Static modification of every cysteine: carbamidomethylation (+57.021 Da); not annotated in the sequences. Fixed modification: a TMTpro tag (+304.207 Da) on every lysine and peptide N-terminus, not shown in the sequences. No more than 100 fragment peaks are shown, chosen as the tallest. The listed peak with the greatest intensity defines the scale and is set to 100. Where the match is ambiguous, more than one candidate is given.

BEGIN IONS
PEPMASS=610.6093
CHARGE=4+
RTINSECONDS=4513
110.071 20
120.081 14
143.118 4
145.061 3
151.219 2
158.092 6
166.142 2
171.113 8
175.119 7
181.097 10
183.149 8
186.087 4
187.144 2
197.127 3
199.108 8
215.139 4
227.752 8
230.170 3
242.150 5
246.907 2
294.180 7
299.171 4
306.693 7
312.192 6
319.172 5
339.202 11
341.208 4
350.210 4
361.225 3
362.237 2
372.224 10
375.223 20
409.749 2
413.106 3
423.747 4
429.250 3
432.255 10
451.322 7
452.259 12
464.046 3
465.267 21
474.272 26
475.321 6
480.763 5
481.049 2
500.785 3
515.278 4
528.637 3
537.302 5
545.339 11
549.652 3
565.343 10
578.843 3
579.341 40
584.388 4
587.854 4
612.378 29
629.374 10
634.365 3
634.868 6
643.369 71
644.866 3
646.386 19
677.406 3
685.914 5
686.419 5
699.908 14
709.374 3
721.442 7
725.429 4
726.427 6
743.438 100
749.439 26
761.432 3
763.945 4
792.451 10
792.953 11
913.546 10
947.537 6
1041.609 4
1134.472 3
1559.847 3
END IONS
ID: GIHHPTPIQIQGIPTILSGR
How sure: very strong
Monoisotopic mass: 2438.4083 Da; Mass error: -0.1 ppm; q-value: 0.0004; From protein: Probable ATP-dependent RNA helicase DDX41 (DDX41, Q9UJV9); Protein positions: 200-219; Species: Homo sapiens; Observed mass: 2438.408 Da; Order not fixed by the main ion series: P7-I8, S18-G19
Annotation: 110.071 = imm. H, 143.118 = internal-GI-CO, 145.061 = internal-SG, 158.092 = y1-NH3, 171.113 = internal-GI, 175.119 = y1, 181.097 = internal-PT-H2O, 186.087 = internal-QG, 187.144 = internal-TI-CO, 197.127 = internal-TI-H2O, 199.108 = internal-PT, 215.139 = internal-TI, 242.150 = internal-IQ, 294.180 = internal-TPI-H2O, 299.171 = internal-IQG, 306.693 = b3++, 312.192 = internal-TPI, 319.172 = y3, 339.202 = internal-PIQ, 362.237 = b1, 372.224 = y7++, 375.223 = b4++, 423.747 = b5++, 429.250 = b9+++, 432.255 = y4, 465.267 = b6-H2O++, 474.272 = b6++, 475.321 = b2, 528.637 = b12+++, 537.302 = internal-PTPIQ, 545.339 = y5, 579.341 = b8++, 584.388 = a3, 612.378 = b3, 634.365 = b9-H2O++, 643.369 = b9++, 646.386 = y6, 699.908 = b10++, 721.442 = a4, 725.429 = y7-H2O, 743.438 = y7, 749.439 = b4, 763.945 = b11++, 792.451 = b12++, 792.953 = b12++ iso1, 913.546 = y9, 947.537 = b6, 1041.609 = y10

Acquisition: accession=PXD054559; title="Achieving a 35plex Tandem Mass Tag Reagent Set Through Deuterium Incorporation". The sample under study is from Homo sapiens. Experimental condition: material: cells. Cleavage enzyme: trypsin. Fragmentation | HCD.